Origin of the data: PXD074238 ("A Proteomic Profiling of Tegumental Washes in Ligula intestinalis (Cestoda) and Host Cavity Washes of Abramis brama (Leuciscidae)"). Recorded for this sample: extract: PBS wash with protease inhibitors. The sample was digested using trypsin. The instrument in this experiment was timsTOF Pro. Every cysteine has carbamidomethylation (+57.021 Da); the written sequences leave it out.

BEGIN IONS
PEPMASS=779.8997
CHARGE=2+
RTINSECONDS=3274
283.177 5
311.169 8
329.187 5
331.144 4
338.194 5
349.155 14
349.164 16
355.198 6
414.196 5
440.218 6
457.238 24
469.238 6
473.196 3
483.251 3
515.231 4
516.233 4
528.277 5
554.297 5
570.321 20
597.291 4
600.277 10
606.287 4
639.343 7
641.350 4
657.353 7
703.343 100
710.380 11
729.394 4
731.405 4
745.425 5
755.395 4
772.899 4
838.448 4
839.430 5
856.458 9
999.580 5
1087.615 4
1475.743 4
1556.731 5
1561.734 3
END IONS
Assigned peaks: {"349.155": "y3", "606.287": "y6", "703.343": "y7", "329.187": "b3", "457.238": "b4", "570.321": "b5", "657.353": "b6", "856.458": "b8", "331.144": "y3-H2O", "311.169": "b3-H2O", "440.218": "b4-NH3", "639.343": "b6-H2O", "710.380": "b7-H2O", "838.448": "b8-H2O", "839.430": "b8-NH3", "355.198": "int. PGSL"}
Best match: NTLQLSAQPGSLCGL
Confidence: 0.50
Alternative assignments: NTLQLSAQPGSLCGI (0.50)
The sequence fits with Ile and with Leu.
Observed mass: 1557.785 Da